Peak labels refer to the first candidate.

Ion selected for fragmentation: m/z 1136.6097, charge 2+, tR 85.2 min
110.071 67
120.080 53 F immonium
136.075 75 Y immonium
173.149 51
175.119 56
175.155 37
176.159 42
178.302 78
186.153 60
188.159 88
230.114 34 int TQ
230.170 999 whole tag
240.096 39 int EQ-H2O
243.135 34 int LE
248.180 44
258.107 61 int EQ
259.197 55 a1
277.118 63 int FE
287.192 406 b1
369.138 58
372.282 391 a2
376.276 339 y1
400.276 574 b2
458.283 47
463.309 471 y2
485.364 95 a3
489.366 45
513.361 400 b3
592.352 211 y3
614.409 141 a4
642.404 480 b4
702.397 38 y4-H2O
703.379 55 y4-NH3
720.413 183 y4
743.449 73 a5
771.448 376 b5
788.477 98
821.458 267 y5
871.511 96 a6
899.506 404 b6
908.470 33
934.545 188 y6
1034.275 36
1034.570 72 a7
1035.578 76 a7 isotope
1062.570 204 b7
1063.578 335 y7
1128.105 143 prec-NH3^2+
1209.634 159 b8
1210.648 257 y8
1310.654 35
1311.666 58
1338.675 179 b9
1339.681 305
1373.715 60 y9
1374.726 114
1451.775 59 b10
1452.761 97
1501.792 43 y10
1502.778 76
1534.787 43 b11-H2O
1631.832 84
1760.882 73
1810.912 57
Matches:
  [TMT6plex]-GLLEEQYFELTQESK[TMT6plex], probability 50%
  [TMT6plex]-GILEEQYFELTQESK[TMT6plex], probability 50%
I/L variants: identical fragment masses.
Measured neutral mass: 2271.205 Da

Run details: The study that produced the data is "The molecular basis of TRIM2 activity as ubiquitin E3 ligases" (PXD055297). The study covers Homo sapiens and Mus musculus. Sample conditions: method: TMT isobaric labelling, high pH reversed-phase fractionation, nanoLC-MS/MS DDA; fraction: fraction 11. Digestion: trypsin. Ions fragmented via HCD.